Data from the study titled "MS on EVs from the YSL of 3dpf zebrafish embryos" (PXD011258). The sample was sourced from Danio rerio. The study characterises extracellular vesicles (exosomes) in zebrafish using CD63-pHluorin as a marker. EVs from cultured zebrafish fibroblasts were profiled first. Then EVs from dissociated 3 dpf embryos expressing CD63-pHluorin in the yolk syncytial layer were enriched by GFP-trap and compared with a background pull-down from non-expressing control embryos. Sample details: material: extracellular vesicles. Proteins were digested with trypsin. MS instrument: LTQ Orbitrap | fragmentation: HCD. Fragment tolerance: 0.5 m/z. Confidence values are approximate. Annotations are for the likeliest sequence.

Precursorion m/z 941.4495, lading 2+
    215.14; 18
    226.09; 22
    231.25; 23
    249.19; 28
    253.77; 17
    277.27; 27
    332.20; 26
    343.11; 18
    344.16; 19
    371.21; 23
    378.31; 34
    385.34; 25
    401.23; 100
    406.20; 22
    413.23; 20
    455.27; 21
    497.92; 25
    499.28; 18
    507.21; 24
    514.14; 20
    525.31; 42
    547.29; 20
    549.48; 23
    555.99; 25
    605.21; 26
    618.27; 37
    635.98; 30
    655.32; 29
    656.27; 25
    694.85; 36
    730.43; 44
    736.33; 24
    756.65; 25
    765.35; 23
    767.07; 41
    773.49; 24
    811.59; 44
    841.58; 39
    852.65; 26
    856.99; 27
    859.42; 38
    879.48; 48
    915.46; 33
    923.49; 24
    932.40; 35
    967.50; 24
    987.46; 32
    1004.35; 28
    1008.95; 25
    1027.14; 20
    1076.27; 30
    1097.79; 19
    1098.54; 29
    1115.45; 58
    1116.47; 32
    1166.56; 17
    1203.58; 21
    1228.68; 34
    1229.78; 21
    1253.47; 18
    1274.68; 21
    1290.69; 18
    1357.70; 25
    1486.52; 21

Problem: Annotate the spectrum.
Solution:
  401.23 y(3)+ +PER
  730.43 y(6)+ +TDI
  859.42 y(7)+ +E
  987.46 y(8)+ +Q
  1115.45 y(9)+ +Q
  1228.68 y(10)+ +I
  1357.70 y(11)+ +E
  249.19 b(2)+ +FT
  525.31 b(4)+ +FE
  1253.47 b(10)+
  1098.54 y(9)-NH3+
  231.25 b(2)-H2O+
  507.21 b(4)-H2O+
  932.40 parent-H2O++
  1116.47 y(9)+ M+1
  1229.78 y(10)+ M+1

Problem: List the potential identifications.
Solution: FTFEEIQQETDIPER
Reliability: 99%

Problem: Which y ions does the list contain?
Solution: y3, y6, y7, y8, y9, y10 and y11.

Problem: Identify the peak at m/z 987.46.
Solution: That peak, m/z 987.46, is y(8)+: the last 8 residues (QETDIPER), charge 1+.